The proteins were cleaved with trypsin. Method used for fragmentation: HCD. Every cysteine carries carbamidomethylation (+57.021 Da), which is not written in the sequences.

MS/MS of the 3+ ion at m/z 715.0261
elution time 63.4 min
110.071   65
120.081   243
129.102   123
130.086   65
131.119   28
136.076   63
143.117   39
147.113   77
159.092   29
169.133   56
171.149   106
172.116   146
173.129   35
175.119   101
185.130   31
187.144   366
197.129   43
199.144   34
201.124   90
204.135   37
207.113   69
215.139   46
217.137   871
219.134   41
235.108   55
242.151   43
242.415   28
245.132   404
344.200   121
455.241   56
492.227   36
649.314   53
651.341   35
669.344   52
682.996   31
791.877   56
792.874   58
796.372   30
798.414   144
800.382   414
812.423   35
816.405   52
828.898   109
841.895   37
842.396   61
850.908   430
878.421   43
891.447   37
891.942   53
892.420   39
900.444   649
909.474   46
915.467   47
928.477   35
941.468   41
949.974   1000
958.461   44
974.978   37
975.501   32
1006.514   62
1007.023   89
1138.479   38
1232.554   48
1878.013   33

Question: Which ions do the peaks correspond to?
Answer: y1 +R at 175.12, y5 at 651.34, y6 +F at 798.41, y10 at 1232.55, y13++ +PNR at 800.38, y14++ +T at 850.91, y15++ +V at 900.44, y16++ +V at 949.97, y17++ +I at 1006.51, b2 +MI at 245.13, b3 +V at 344.20, y8-NH3++ at 492.23, y13-NH3++ at 791.88, y14-H2O++ at 841.90, y14-NH3++ at 842.40, y16-NH3++ at 941.47, a2 at 217.14, internal VV-CO at 171.15, internal VT-CO at 173.13, internal VV at 199.14, internal VT at 201.12, imm(F) at 120.08, y17++ M+1 at 1007.02

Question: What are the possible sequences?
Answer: MIVVTPNRTMSDFTVFER
Probability correct: 99%
Other possibilities: n/a

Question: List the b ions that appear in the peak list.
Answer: b2 and b3.